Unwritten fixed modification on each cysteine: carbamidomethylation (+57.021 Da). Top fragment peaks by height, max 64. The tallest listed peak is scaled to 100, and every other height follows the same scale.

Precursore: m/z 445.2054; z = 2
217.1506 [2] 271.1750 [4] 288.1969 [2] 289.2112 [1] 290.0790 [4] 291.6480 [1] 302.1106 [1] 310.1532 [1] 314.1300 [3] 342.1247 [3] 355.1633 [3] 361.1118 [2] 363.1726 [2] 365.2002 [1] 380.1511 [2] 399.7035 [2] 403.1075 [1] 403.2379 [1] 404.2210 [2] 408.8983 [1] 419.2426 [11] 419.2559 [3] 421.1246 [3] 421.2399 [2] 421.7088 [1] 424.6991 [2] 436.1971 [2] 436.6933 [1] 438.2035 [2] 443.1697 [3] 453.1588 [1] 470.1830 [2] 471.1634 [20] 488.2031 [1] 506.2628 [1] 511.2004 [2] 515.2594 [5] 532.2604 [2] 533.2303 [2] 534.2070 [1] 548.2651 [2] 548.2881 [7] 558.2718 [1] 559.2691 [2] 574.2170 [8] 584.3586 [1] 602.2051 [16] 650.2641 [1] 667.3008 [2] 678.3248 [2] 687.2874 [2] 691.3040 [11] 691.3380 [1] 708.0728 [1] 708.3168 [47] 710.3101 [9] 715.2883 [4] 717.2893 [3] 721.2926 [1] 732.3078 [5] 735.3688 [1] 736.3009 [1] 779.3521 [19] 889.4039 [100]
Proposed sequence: not identified

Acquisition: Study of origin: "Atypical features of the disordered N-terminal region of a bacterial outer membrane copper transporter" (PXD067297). The specimen is from Caulobacter vibrioides NA1000. Sample conditions: strain: NA1000; medium: PYE. The enzyme used for digestion was trypsin. The instrument in this experiment was timsTOF Pro.